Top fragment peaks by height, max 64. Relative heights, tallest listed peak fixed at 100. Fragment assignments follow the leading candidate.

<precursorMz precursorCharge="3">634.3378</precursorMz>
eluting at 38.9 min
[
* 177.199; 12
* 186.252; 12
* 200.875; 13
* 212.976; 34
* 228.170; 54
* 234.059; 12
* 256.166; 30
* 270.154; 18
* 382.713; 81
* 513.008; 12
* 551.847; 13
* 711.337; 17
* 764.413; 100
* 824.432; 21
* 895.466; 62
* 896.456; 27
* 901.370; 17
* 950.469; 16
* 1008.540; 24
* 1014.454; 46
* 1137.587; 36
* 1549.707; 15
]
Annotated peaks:
270.15 → y4++
764.41 → y6 +PQ
382.71 → y6++
711.34 → b6
824.43 → b7 +L
895.47 → b8 +A
1008.54 → b9 +L
1137.59 → b10 +E
Best match: [Acetyl]-AQERPSLALEPQHVQR (prob. 0.90)
Formula: C81H133N27O26 | Calculated mass: 1899.9915 Da | Intensity explained: 54% | Cleavages seen: 6 of 15 | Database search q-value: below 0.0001 | From protein: Cytidine deaminase (CDA, A0AAA9TAP6)

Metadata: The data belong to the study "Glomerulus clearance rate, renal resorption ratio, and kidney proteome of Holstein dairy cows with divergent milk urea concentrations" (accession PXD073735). organism=Bos taurus. Sample conditions: strain: German Holstein; material: kidney cortex and medulla; medium: total mixed ration, 15% crude protein. The enzyme used for digestion was trypsin. The instrument used was Q Exactive HF.